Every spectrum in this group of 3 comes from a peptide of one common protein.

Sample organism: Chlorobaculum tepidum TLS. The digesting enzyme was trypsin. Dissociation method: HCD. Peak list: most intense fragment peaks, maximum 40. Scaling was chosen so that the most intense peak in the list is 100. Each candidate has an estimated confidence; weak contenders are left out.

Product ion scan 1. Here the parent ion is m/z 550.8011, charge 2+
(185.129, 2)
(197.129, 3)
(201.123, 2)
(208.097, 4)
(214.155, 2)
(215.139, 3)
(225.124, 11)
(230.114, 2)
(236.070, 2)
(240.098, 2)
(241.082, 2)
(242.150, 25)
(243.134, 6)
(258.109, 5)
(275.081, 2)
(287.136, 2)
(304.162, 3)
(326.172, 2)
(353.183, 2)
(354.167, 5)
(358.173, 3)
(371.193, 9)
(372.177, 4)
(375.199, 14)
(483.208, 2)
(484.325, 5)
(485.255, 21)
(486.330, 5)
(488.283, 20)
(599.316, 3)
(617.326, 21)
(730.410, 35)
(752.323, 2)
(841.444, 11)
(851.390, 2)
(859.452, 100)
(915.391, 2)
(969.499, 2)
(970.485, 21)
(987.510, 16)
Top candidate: IQELEIAER
P(correct): 99%
Identified fragments: 185.129 = internal IA; 214.155 = a2; 215.139 = internal EL-CO; 225.124 = b2-NH3; 230.114 = internal QE-CO; 240.098 = internal QE-H2O; 242.150 = b2; 243.134 = internal EL; 258.109 = internal QE; 287.136 = y2-NH3; 304.162 = y2; 353.183 = b3-H2O; 354.167 = b3-NH3; 358.173 = y3-NH3; 371.193 = b3; 372.177 = internal ELE; 375.199 = y3; 485.255 = y8-H2O++; 488.283 = y4; 599.316 = y5-H2O; 617.326 = y5; 730.410 = y6; 841.444 = y7-H2O; 859.452 = y7; 969.499 = y8-H2O; 970.485 = y8-NH3; 987.510 = y8

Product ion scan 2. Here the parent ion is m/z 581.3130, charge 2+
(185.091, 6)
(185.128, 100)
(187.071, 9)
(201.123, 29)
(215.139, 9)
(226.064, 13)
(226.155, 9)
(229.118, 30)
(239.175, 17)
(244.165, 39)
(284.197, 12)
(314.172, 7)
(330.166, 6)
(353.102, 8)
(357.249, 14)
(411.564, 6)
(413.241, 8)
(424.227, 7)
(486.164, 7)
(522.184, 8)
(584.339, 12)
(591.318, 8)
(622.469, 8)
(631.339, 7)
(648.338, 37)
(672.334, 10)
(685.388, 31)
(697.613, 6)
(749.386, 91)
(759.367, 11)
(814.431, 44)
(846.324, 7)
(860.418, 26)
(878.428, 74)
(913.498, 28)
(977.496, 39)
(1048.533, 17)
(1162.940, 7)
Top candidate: LAVETGSM(+15.99)LPK
P(correct): 99%
Identified fragments: 185.128 = b2; 201.123 = internal VE-CO; 226.155 = y2-H2O; 229.118 = internal VE; 244.165 = y2; 284.197 = b3; 330.166 = internal VET; 357.249 = y3; 413.241 = b4; 584.339 = y6-CH4SO; 591.318 = y5; 648.338 = y6; 685.388 = y7-CH4SO; 749.386 = y7; 814.431 = y8-CH4SO; 860.418 = y8-H2O; 878.428 = y8; 913.498 = y9-CH4SO; 977.496 = y9; 1048.533 = y10

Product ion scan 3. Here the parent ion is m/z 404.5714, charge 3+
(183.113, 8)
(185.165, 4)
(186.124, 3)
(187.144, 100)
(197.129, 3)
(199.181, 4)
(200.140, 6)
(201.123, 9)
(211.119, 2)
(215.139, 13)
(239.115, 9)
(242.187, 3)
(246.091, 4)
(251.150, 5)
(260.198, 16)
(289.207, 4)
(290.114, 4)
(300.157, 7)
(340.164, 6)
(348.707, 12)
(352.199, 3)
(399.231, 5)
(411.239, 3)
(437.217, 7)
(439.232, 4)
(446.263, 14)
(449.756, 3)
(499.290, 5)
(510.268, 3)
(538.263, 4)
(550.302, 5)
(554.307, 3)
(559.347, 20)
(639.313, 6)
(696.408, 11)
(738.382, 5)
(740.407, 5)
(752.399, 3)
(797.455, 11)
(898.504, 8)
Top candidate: TIVTTHLGELK
P(correct): 99%
Identified fragments: 183.113 = internal VT-H2O; 187.144 = a2; 197.129 = b2-H2O; 201.123 = internal VT; 211.119 = internal TH-CO; 215.139 = b2; 239.115 = internal TH; 242.187 = y2-H2O; 251.150 = internal HL; 260.198 = y2; 300.157 = internal LGE; 340.164 = internal TTH; 348.707 = y6++; 352.199 = internal THL; 399.231 = y7++; 437.217 = internal HLGE; 439.232 = internal VTTH; 446.263 = y4; 449.756 = y8++; 499.290 = y9++; 559.347 = y5; 696.408 = y6; 797.455 = y7; 898.504 = y8

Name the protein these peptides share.
Endonuclease MutS2 (mutS2, Q8KFJ2).

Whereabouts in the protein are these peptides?
IQELEIAER (239-247), LAVETGSMLPK (287-297), TIVTTHLGELK (452-462).

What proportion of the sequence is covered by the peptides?
Sequence coverage is 4% (31 of 798 residues).